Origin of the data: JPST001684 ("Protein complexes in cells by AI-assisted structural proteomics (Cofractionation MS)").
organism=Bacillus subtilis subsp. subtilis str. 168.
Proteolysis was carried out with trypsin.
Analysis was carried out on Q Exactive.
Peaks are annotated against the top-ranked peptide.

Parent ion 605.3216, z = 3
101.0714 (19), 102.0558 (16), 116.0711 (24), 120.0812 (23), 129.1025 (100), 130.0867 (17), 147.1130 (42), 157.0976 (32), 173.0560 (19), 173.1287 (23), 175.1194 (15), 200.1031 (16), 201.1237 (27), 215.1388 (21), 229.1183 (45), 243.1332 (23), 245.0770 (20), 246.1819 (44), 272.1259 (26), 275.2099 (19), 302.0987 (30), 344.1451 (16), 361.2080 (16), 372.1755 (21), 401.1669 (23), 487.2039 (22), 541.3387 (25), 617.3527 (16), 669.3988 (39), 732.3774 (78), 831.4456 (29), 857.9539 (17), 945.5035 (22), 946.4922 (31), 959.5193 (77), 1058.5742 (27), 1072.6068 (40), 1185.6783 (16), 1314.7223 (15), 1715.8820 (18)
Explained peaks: nothing assigned
Likeliest peptide: no peptide assigned
Precursor neutral mass: 1812.943 Da